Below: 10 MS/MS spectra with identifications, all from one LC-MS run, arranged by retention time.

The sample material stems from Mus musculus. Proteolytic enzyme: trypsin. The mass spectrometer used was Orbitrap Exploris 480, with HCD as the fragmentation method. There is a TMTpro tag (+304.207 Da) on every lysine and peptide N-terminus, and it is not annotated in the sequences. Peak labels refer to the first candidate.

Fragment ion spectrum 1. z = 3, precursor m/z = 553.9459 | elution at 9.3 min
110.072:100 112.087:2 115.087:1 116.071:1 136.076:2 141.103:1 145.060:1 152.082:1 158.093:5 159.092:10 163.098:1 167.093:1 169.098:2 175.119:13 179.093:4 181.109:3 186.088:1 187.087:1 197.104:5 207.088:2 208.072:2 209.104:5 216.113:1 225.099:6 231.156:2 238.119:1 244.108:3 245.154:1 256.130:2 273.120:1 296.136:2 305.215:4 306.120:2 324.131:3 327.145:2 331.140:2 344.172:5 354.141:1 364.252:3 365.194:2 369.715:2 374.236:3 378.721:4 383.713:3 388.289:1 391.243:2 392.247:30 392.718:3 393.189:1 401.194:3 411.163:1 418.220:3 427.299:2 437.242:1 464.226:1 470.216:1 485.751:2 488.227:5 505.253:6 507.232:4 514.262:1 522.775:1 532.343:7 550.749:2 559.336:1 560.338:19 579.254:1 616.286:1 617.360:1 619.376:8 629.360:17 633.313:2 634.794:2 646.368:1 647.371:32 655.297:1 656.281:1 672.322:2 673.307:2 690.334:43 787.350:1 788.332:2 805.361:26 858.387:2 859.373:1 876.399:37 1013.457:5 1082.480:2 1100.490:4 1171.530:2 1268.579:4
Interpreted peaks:
110.072  imm(H)
112.087  imm(R-NH3)
141.103  internal-PA-CO
145.060  internal-SG
158.093  y1-NH3+
159.092  imm(W)
169.098  internal-PA
175.119  y1+
181.109  internal-HA-CO
186.088  internal-GQ
197.104  internal-SH-CO
207.088  internal-SH-H2O
209.104  internal-HA
216.113  internal-GW-CO
225.099  internal-SH
238.119  internal-PAS-H2O
244.108  internal-GW
256.130  internal-PAS
273.120  internal-GQS
296.136  internal-ASH
305.215  tag ion
324.131  internal-HAD
331.140  internal-SGW
344.172  y2-NH3+
364.252  a1+
383.713  b5-H2O++
392.247  b1+
392.718  b5++
393.189  internal-PASH
401.194  y3-NH3+
411.163  internal-SHAD
418.220  y3+
464.226  internal-PASHA
485.751  b7++
488.227  y4-NH3+
505.253  y4+
507.232  y9++
514.262  b8++
532.343  a3+
550.749  y10++
560.338  b3+
579.254  internal-PASHAD
616.286  y5-NH3+
619.376  a4+
629.360  b4-H2O+
633.313  y5+
634.794  y12++
647.371  b4+
672.322  y6-H2O+
673.307  y6-NH3+
690.334  y6+
787.350  y7-H2O+
788.332  y7-NH3+
805.361  y7+
858.387  y8-H2O+
859.373  y8-NH3+
876.399  y8+
1013.457  y9+
1082.480  y10-H2O+
1100.490  y10+
1171.530  y11+
1268.579  y12+
Suggested sequence: SPASHADGQSGWR, very high, 99%

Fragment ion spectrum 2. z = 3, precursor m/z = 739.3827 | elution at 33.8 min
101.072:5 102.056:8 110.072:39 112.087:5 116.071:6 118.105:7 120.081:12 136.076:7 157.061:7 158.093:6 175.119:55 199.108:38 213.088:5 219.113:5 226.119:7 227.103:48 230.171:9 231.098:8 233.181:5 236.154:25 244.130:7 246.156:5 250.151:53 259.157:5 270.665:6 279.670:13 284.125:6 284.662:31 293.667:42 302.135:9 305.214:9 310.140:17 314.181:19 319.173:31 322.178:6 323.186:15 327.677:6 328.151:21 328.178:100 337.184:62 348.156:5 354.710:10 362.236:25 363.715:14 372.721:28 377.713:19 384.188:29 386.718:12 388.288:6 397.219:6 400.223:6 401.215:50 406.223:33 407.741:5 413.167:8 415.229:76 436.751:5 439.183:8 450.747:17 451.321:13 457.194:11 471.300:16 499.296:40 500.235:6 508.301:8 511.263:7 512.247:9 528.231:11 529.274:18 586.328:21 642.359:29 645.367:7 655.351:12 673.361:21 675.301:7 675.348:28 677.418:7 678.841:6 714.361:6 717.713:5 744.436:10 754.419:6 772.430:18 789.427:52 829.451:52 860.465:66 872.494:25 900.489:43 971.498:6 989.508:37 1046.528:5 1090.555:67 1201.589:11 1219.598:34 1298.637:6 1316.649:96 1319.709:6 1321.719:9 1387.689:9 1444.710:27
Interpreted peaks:
101.072  imm(Q)
102.056  imm(E)
110.072  imm(H)
112.087  imm(R-NH3)
120.081  imm(F)
158.093  y1-NH3+
175.119  y1+
199.108  internal-PE-CO
213.088  internal-ET-H2O
219.113  internal-AF
226.119  internal-QP
227.103  internal-PE
231.098  internal-ET
244.130  internal-SVG
250.151  b2++
284.125  internal-TEA-H2O
284.662  b3-H2O++
293.667  b3++
302.135  internal-TEA
305.214  tag ion
310.140  internal-PET-H2O
328.151  internal-PET
328.178  b4-H2O++
337.184  b4++
348.156  internal-EAF
362.236  b1+
377.713  b5-H2O++
384.188  y3-NH3+
386.718  b5++
401.215  y3+
406.223  b6-H2O++
415.229  b6++
450.747  b7++
457.194  internal-PETE
471.300  a2+
499.296  b2+
511.263  y4-H2O+
512.247  y4-NH3+
528.231  internal-PETEA
529.274  y4+
586.328  b3+
642.359  y5+
645.367  a4+
655.351  b4-H2O+
673.361  b4+
675.301  internal-PETEAF
678.841  b11++
714.361  b12++
744.436  a5+
754.419  b5-H2O+
772.430  b5+
789.427  y6+
829.451  b6+
860.465  y7+
872.494  a7+
900.489  b7+
971.498  y8-H2O+
989.508  y8+
1090.555  y9+
1201.589  y10-H2O+
1219.598  y10+
1298.637  y11-H2O+
1316.649  y11+
1387.689  y12+
1444.710  y13+
Suggested sequence: GHSSVGAPETEAFLQPER, very high, 99%

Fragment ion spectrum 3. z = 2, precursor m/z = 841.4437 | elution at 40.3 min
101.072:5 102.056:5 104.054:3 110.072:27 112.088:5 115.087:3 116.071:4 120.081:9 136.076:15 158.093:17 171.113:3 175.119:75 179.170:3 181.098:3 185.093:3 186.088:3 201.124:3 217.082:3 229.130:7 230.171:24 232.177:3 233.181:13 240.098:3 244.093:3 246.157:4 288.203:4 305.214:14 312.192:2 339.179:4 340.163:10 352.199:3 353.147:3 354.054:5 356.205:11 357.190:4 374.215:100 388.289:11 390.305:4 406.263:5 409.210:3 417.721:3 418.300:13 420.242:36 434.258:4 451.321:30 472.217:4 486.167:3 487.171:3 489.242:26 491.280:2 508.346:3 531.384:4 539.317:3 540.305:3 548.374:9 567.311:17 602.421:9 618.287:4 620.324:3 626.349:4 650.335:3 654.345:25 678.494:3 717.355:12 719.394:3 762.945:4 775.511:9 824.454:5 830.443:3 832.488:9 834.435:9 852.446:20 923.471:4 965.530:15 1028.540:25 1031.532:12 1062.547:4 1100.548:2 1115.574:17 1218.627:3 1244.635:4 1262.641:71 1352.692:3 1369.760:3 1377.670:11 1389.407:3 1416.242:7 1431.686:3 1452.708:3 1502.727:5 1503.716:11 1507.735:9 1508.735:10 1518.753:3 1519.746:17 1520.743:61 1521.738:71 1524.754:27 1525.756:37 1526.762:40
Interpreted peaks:
101.072  imm(Q)
102.056  imm(E)
112.088  imm(R-NH3)
120.081  imm(F)
158.093  y1-NH3+
175.119  y1+
185.093  internal-SP
229.130  y2-NH3+
244.093  internal-DQ
246.157  y2+
305.214  tag ion
312.192  internal-PTI
356.205  y3-H2O+
357.190  y3-NH3+
374.215  y3+
420.242  b1+
472.217  y4-NH3+
489.242  y4+
539.317  a2+
540.305  internal-PTIVE
567.311  b2+
618.287  y5+
626.349  a3+
654.345  b3+
717.355  y6+
824.454  a5+
830.443  y7+
834.435  b5-H2O+
852.446  b5+
965.530  b6+
1028.540  y9+
1115.574  y10+
1244.635  y11-H2O+
1262.641  y11+
Suggested sequence: DFSPTIVEDQAR, very high, 99%

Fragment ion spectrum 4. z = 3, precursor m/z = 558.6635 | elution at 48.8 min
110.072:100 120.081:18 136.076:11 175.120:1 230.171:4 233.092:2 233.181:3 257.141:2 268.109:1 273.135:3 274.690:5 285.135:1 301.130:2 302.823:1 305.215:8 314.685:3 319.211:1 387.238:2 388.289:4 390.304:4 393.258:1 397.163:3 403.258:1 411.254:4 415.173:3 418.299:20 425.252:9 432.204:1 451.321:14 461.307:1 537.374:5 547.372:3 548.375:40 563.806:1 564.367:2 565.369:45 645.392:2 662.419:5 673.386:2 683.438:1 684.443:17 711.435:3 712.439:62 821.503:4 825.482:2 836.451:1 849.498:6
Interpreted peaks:
110.072  imm(H)
120.081  imm(F)
136.076  imm(Y)
257.141  internal-FH-CO
273.135  internal-HY-CO
274.690  y2++
285.135  internal-FH
301.130  internal-HY
305.215  tag ion
390.304  a1+
415.173  internal-HYN
418.299  b1+
425.252  b4++
432.204  internal-FFH
451.321  y1+
537.374  a2+
548.375  y2+
563.806  b6++
565.369  b2+
645.392  y3-NH3+
662.419  y3+
684.443  a3+
712.439  b3+
821.503  a4+
825.482  y4+
849.498  b4+
Suggested sequence: LFFHYNPK, very high, 99%

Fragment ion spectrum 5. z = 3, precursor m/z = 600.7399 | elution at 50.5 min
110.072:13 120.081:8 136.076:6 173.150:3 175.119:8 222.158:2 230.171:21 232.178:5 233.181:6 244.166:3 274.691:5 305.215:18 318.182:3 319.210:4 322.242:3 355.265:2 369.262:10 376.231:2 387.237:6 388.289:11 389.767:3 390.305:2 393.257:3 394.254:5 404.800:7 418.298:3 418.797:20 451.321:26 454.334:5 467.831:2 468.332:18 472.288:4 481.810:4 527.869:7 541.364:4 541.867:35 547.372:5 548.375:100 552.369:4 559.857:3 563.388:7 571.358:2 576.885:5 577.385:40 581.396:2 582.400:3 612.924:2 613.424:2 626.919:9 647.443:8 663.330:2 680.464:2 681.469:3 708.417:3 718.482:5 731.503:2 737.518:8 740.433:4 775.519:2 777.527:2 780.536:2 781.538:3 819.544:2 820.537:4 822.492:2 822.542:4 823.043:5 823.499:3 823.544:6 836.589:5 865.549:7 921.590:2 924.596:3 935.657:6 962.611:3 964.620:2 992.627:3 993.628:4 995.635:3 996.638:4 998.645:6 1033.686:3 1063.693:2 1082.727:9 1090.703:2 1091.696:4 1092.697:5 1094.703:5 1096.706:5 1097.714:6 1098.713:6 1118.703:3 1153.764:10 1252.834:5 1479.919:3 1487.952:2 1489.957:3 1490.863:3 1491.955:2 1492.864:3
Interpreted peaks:
120.081  imm(F)
274.691  y2++
305.215  tag ion
318.182  internal-VFA
369.262  b1++
418.797  b2++
451.321  y1+
468.332  b3++
541.867  b4++
548.375  y2+
577.385  b5++
626.919  b6++
647.443  y3+
718.482  y4+
737.518  b1+
836.589  b2+
865.549  y5+
935.657  b3+
964.620  y6+
1063.693  y7+
1082.727  b4+
1153.764  b5+
1252.834  b6+
Suggested sequence: KVVFAVPK, very high, 99%

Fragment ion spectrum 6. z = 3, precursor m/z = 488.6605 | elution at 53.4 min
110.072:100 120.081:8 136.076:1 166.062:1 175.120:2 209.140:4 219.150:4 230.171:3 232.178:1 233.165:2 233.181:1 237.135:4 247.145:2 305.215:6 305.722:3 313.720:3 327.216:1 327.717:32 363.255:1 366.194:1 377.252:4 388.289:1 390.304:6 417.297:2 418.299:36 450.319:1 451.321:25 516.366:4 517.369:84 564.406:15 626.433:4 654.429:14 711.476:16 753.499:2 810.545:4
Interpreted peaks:
110.072  imm(H)
120.081  imm(F)
209.140  internal-VH-CO
219.150  internal-VF-CO
237.135  internal-VH
247.145  internal-VF
305.215  tag ion
327.717  b3++
377.252  b4++
390.304  a1+
418.299  b1+
451.321  y1+
517.369  b2+
564.406  y2+
626.433  a3+
654.429  b3+
711.476  y3+
753.499  b4+
810.545  y4+
Suggested sequence: LVHVFIK, very high, 99%

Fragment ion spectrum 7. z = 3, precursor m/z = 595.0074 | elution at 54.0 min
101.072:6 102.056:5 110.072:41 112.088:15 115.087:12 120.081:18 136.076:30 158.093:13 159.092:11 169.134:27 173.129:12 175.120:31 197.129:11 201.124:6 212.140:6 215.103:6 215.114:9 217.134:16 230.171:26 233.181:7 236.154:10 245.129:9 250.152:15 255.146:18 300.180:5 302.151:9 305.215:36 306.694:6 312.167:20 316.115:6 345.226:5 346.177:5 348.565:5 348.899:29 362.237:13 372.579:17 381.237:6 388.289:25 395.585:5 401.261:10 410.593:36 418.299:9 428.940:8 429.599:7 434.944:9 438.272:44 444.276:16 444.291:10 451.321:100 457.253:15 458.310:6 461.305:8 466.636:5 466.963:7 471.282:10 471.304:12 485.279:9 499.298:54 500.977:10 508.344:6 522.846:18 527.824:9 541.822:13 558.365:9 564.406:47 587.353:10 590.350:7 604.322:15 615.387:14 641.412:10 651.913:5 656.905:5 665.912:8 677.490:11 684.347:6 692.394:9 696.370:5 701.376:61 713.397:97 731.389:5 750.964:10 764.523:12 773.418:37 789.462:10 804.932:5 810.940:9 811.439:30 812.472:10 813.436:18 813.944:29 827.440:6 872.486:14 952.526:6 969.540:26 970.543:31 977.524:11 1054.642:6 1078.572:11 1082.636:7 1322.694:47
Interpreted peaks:
112.088  imm(R-NH3)
120.081  imm(F)
136.076  imm(Y)
158.093  y1-NH3+
175.120  y1+
255.146  y2-NH3+
302.151  internal-PFG
305.215  tag ion
312.167  y3-NH3+
346.177  internal-PFT
457.253  y5+
485.279  b5++
541.822  b6++
558.365  b2+
590.350  b7++
604.322  y6+
684.347  y7-NH3+
692.394  b9++
701.376  y7+
789.462  b4-NH3+
952.526  b5-NH3+
977.524  y9+
1054.642  a6+
1078.572  y10+
1082.636  b6+
1322.694  y12+
Suggested sequence: RPFTYLPFGAGPR, very high, 99%

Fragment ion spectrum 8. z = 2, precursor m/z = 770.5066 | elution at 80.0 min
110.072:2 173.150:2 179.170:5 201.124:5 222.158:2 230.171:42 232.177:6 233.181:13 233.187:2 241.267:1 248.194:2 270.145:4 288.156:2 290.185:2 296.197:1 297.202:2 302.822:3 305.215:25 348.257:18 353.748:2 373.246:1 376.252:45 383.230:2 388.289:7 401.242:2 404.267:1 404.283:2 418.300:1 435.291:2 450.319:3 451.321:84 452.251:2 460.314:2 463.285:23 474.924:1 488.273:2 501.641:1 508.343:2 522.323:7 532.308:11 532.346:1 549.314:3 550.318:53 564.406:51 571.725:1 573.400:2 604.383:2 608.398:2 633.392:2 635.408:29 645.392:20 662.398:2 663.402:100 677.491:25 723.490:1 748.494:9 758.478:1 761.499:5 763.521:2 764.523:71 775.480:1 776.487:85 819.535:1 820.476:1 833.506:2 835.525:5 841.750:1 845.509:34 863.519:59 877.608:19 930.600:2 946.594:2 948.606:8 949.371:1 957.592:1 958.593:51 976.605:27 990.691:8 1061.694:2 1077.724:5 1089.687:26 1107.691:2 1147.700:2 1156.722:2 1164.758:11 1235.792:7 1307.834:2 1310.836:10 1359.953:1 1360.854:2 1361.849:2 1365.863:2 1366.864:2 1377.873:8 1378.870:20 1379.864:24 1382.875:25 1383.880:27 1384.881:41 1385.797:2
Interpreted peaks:
201.124  internal-SL
270.145  internal-SSL-H2O
288.156  internal-SSL
305.215  tag ion
348.257  a1+
376.252  b1+
401.242  internal-SSLI
435.291  a2+
451.321  y1+
463.285  b2+
522.323  a3+
532.308  b3-H2O+
550.318  b3+
564.406  y2+
635.408  a4+
645.392  b4-H2O+
663.402  b4+
677.491  y3+
748.494  a5+
758.478  b5-H2O+
761.499  parent-H2O++
764.523  y4+
776.487  b5+
835.525  a6+
845.509  b6-H2O+
863.519  b6+
877.608  y5+
948.606  a7+
958.593  b7-H2O+
976.605  b7+
990.691  y6+
1061.694  a8+
1077.724  y7+
1089.687  b8+
1164.758  y8+
Suggested sequence: ASSLISLLK, very high, 99%

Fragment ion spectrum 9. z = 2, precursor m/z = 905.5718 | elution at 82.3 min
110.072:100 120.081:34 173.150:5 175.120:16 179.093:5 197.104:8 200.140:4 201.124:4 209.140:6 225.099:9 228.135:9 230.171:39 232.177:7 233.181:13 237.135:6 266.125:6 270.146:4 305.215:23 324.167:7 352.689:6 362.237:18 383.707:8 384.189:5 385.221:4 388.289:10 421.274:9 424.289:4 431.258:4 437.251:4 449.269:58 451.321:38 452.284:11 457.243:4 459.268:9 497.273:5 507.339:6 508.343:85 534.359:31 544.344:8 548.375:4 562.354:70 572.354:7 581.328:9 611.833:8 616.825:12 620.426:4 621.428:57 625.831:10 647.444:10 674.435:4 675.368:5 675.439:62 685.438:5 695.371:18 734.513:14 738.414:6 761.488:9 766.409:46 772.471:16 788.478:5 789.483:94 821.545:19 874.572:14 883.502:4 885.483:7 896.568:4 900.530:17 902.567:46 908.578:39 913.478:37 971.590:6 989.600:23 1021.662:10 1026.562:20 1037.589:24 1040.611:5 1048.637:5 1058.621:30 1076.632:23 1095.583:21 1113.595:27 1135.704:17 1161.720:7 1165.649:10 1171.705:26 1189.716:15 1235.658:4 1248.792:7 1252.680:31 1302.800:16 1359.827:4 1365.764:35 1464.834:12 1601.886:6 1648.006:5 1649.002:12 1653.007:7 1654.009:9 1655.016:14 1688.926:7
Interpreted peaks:
200.140  internal-IN-CO
201.124  internal-SI
228.135  internal-IN
305.215  tag ion
362.237  b1+
421.274  a2+
431.258  b2-H2O+
449.269  b2+
451.321  y1+
508.343  y2+
534.359  a3+
544.344  b3-H2O+
562.354  b3+
621.428  y3+
647.444  a4+
675.439  b4+
734.513  y4+
761.488  a5+
789.483  b5+
821.545  y5+
874.572  a6+
896.568  parent-H2O++
902.567  b6+
908.578  y6+
971.590  b7-H2O+
989.600  b7+
1021.662  y7+
1048.637  a8+
1058.621  b8-H2O+
1076.632  b8+
1135.704  y8+
1161.720  a9+
1171.705  b9-H2O+
1189.716  b9+
1248.792  y9+
1302.800  b10+
1359.827  b11+
Suggested sequence: GSIINISSIIGK, very high, 99%

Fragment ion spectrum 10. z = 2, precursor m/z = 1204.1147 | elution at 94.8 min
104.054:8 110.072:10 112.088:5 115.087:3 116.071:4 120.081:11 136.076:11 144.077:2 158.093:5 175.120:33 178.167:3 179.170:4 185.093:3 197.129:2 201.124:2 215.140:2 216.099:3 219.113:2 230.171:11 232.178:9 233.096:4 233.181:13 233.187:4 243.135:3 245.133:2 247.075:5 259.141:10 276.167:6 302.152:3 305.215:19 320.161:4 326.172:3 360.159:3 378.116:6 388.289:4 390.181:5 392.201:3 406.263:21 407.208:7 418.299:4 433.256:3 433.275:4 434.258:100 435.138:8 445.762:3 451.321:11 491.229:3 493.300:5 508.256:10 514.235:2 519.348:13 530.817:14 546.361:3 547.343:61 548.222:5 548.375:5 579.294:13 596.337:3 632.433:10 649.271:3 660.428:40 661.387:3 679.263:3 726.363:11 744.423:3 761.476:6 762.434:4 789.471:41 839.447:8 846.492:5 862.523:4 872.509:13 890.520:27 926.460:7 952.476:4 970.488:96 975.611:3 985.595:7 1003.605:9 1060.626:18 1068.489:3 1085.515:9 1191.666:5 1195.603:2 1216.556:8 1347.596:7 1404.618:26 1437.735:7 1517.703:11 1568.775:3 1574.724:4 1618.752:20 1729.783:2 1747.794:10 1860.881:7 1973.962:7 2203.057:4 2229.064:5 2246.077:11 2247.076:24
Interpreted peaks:
104.054  imm(M)
112.088  imm(R-NH3)
120.081  imm(F)
158.093  y1-NH3+
175.120  y1+
197.129  internal-TL-H2O
215.140  internal-TL
219.113  internal-FA
233.096  internal-TM
243.135  internal-LE
245.133  internal-ML
247.075  internal-MD
259.141  y2-NH3+
276.167  y2+
302.152  internal-LGM
305.215  tag ion
320.161  internal-FAT
360.159  internal-DML
378.116  internal-MMD
390.181  y3-NH3+
392.201  internal-MLF
406.263  a1+
407.208  y3+
434.258  b1+
435.138  internal-GMMD
491.229  y4-NH3+
508.256  y4+
519.348  a2+
547.343  b2+
579.294  y5+
632.433  a3+
660.428  b3+
726.363  y6+
761.476  a4+
789.471  b4+
839.447  y7+
862.523  a5+
872.509  b5-H2O+
890.520  b5+
952.476  y8-H2O+
970.488  y8+
975.611  a6+
985.595  b6-H2O+
1003.605  b6+
1060.626  b7+
1068.489  y9-NH3+
1085.515  y9+
1191.666  b8+
1195.603  parent-NH3++
1216.556  y10+
1347.596  y11+
1404.618  y12+
1437.735  b10+
1517.703  y13+
1568.775  b11+
1618.752  y14+
1729.783  y15-H2O+
1747.794  y15+
1860.881  y16+
1973.962  y17+
Suggested sequence: ELLETLGMMDMLFATMTR, very high, 99%